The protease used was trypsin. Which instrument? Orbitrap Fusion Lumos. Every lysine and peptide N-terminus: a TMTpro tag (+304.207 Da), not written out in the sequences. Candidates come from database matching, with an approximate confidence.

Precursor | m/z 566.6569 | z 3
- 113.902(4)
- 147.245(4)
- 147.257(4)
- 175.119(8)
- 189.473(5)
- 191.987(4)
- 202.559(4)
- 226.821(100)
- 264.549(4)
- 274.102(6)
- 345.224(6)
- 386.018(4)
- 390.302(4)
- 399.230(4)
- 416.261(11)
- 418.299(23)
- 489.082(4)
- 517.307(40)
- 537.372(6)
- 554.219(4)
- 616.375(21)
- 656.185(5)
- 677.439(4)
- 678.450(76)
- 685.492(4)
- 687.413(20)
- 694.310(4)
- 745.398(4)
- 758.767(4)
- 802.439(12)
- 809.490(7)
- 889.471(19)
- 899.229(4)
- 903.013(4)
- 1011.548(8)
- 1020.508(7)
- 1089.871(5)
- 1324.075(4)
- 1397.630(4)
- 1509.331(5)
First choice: LFLMSDAVTAGLR
Posterior probability: 0.99
Mods: only the fixed ones
Formula: C70[13C]7H129N17[15N]2O21S
Theoretical neutral mass: 1696.9507 Da
Precursor error: -1.1 ppm
Intensity explained: 59%
Cleavages seen: 10 of 12
Neutral mass: 1696.949 Da
Peak identities: 175.12 = y1 | 274.10 = internal SDA | 345.22 = y3 | 390.30 = a1 | 399.23 = y4-NH3 | 416.26 = y4 | 418.30 = b1 | 517.31 = y5 | 537.37 = a2 | 616.38 = y6 | 678.45 = b3 | 687.41 = y7 | 802.44 = y8 | 809.49 = b4 | 889.47 = y9 | 1011.55 = b6 | 1020.51 = y10